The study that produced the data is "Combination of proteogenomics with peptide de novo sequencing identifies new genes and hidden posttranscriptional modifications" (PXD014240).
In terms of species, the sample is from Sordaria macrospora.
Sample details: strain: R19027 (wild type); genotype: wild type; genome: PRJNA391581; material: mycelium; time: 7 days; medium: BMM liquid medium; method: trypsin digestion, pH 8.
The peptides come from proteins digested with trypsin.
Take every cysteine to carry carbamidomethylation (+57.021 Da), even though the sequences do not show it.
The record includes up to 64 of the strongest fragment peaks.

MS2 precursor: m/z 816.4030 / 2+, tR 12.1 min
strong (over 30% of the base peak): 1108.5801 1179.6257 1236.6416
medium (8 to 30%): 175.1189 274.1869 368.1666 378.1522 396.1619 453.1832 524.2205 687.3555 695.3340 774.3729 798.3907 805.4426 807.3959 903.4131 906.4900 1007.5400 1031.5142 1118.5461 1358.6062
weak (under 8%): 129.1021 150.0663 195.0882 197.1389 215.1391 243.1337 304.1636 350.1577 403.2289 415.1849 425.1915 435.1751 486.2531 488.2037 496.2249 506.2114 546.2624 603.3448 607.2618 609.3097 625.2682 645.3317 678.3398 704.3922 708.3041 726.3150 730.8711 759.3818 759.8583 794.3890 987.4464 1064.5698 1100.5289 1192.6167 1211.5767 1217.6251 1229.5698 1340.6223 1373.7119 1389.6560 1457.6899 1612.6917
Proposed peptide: GGGSHGATTTTTSIEVR
Match confidence: confident, 99%
Monoisotopic mass: 1630.7911 Da; Matched intensity: 73%; Bonds covered: 14 of 16; Order not shown by the fragments: S13-I14
Peaks accounted for: 175.1189 is y1, 274.1869 is y2, 403.2289 is y3, 603.3448 is y5, 704.3922 is y6, 805.4426 is y7, 906.4900 is y8, 1007.5400 is y9, 1108.5801 is y10, 1179.6257 is y11, 1236.6416 is y12, 1373.7119 is y13, 687.3555 is y13^2+, 730.8711 is y14^2+, 759.3818 is y15^2+, 396.1619 is b5, 453.1832 is b6, 524.2205 is b7, 625.2682 is b8, 726.3150 is b9, 1229.5698 is b14, 1358.6062 is b15, 1457.6899 is b16, 678.3398 is y13-18^2+, 378.1522 is b5-18, 435.1751 is b6-18, 506.2114 is b7-18, 607.2618 is b8-18, 708.3041 is b9-18, 1211.5767 is b14-18, 368.1666 is a5, 425.1915 is a6, 496.2249 is a7, 807.3959 is precursor-18^2+, 195.0882 is int(HG)
Looks chimeric with: LEGDVSKEEVQNER (2+, m/z 816.40): 243.1337 is b2, 304.1636 is y2, 415.1849 is b4, 546.2624 is y4, 645.3317 is y5, 774.3729 is y6, 903.4131 is y7, 1031.5142 is y8, 1118.5461 is y9, 1389.6560 is y12